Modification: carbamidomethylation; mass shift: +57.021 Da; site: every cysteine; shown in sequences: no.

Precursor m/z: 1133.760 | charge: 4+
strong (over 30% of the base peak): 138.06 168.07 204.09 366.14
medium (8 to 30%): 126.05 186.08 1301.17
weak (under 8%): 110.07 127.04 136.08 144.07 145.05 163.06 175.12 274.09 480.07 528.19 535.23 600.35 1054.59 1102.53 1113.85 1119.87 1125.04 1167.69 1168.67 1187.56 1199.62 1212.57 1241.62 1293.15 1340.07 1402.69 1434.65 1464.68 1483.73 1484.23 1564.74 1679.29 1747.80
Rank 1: KIESINQQLLPLGNISDNMDR plus an N-glycan near 2134 Da; its composition is open (high, 90%)
Matched peaks:
HexNAc fragment oxonium: 138.06
HexNAc fragment oxonium: 144.07
HexNAc-2H2O oxonium: 168.07
y(1)+: 175.12
HexNAc-H2O oxonium: 186.08
HexNAc oxonium: 204.09
HexHexNAc oxonium: 366.14
Hex2HexNAc oxonium: 528.19
y(4)+: 535.23
b(9)+: 1054.59
b(10)+: 1167.69
Y0++: 1199.62
Y1++: 1301.17
Y2++: 1402.69
Y3++: 1483.73
Y3++ M+1: 1484.23
Y4++: 1564.74

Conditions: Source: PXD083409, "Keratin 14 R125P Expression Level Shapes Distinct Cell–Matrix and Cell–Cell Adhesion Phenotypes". Sample: Homo sapiens. The study asks how the expression level of the dominant keratin 14 R125P mutation, which causes epidermolysis bullosa simplex, reshapes the adhesome and matrisome. Integrin adhesion complexes were isolated from isogenic human keratinocyte lines expressing defined ratios of wild-type and mutant K14 and quantified by label-free spectral-count proteomics. The sample: material: integrin adhesion complexes from keratinocytes; time: 72 h culture; extract: DTBP-crosslinked integrin adhesion complex isolation, in-gel trypsin digestion. Proteins were proteolysed with trypsin. Acquisition was done on Q Exactive HF.